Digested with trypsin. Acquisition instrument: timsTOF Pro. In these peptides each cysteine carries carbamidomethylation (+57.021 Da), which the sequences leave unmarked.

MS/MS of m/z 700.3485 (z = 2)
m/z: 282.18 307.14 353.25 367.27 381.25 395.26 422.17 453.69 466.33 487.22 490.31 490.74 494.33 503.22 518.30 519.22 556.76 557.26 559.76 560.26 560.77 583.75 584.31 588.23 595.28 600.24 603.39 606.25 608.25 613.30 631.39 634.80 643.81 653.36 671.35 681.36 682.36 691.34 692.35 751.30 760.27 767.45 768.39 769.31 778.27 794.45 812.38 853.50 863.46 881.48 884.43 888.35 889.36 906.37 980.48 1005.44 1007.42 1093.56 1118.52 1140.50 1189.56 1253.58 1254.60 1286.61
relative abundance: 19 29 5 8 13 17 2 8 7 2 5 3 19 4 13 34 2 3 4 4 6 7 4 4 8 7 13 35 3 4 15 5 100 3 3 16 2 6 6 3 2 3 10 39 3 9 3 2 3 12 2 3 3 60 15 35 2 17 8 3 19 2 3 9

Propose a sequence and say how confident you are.
IPAIVHYSPDCK (confident)

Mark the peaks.
282.18 is b3 | 307.14 is y2 | 367.27 is a4 | 381.25 is int(PAIV) | 395.26 is b4 | 422.17 is y3 | 453.69 is y7++ | 466.33 is a5 | 487.22 is int(VHYS) | 494.33 is b5 | 503.22 is y8++ | 518.30 is int(PAIVH) | 519.22 is y4 | 559.76 is y9++ | 560.26 is y9++ M+1 | 588.23 is y5-H2O | 595.28 is y10++ | 603.39 is a6 | 606.25 is y5 | 631.39 is b6 | 634.80 is y11-H2O++ | 643.81 is y11++ | 681.36 is int(PAIVHY) | 691.34 is precursor-H2O++ | 751.30 is y6-H2O | 769.31 is y6 | 794.45 is b7 | 863.46 is b8-H2O | 881.48 is b8 | 888.35 is y7-H2O | 906.37 is y7 | 1005.44 is y8 | 1093.56 is b10 | 1118.52 is y9 | 1189.56 is y10 | 1253.58 is b11 | 1286.61 is y11

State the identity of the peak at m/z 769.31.
The m/z 769.31 peak is y6, meaning the last 6 residues (YSPDCK), charge 1+.